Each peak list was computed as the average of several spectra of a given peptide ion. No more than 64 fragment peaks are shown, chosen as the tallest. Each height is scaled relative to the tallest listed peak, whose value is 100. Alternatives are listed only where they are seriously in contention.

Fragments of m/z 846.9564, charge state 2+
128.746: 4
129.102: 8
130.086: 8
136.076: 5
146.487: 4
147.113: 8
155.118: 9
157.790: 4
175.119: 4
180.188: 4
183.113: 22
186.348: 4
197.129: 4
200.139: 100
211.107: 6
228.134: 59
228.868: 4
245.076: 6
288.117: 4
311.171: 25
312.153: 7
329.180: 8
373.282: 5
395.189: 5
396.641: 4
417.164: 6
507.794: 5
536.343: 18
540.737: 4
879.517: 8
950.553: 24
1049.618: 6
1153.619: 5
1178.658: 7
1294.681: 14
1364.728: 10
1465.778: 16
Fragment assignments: [(129.102, "y1-18"), (130.086, "y1-17"), (136.076, "imm(Y)"), (147.113, "y1"), (200.139, "a2"), (211.107, "b2-17"), (228.134, "b2"), (245.076, "int DE"), (288.117, "int TAD"), (311.171, "b3-18"), (312.153, "b3-17"), (329.180, "b3"), (373.282, "y3"), (417.164, "int TADE"), (536.343, "y4"), (879.517, "y7"), (950.553, "y8"), (1049.618, "y9"), (1178.658, "y10"), (1364.728, "y12"), (1465.778, "y13")]
Ranking:
- NLTADEVATLEYLLK 99%
Elemental formula: C76H125N17O26 | Cleavages seen: 9 of 14 | Protein match: Multiple antibiotic resistance protein MarR (marR, P27245)

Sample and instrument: Sample source (organism): Escherichia coli. Fragmentation type: HCD.